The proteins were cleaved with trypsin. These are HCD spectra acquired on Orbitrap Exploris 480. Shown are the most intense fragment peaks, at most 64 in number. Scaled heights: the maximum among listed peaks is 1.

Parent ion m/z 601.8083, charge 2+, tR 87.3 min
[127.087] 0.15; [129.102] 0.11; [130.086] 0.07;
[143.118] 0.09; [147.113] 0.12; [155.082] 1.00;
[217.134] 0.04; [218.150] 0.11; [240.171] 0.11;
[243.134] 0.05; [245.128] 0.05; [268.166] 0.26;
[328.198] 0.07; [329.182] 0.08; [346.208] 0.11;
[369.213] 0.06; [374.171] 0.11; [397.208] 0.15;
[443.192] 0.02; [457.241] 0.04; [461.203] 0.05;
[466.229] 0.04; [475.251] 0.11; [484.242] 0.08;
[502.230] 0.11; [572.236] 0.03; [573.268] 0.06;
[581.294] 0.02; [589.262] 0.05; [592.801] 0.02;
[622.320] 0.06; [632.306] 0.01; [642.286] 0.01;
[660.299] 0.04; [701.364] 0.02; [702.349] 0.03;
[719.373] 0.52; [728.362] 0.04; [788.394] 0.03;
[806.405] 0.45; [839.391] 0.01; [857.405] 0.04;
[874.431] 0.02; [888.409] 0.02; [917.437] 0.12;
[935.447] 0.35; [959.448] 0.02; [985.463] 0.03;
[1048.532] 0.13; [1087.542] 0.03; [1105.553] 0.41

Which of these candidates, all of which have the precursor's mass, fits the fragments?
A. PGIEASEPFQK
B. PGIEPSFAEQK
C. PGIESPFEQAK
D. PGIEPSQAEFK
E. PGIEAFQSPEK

C, i.e. PGIESPFEQAK.

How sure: 99%
Marked peaks: 155.08 -> b2 | 719.37 -> y6 | 806.41 -> y7 | 1105.55 -> y10 | 935.45 -> y8 | 268.17 -> b3 | 397.21 -> b4 | 127.09 -> a2 | 1048.53 -> y9 | 917.44 -> y8-H2O | 147.11 -> y1 | 346.21 -> y3 | 129.10 -> y1-H2O | 240.17 -> a3 | 475.25 -> y4 | 502.23 -> internal-PFEQ | 374.17 -> internal-PFE | 218.15 -> y2 | 329.18 -> y3-NH3 | 484.24 -> b5 | 130.09 -> y1-NH3 | 328.20 -> y3-H2O | 369.21 -> a4 | 573.27 -> internal-PFEQA | 622.32 -> y5 | 245.13 -> internal-PF | 243.13 -> internal-IE | 461.20 -> internal-ESPF | 457.24 -> y4-H2O | 857.41 -> b8 | 217.13 -> internal-PF-CO | 728.36 -> b7 | 466.23 -> b5-H2O | 788.39 -> y7-H2O | 1087.54 -> y10-H2O | 702.35 -> y6-NH3 | 985.46 -> b9 | 592.80 -> parent-H2O++ | 581.29 -> b6 | 701.36 -> y6-H2O | 839.39 -> b8-H2O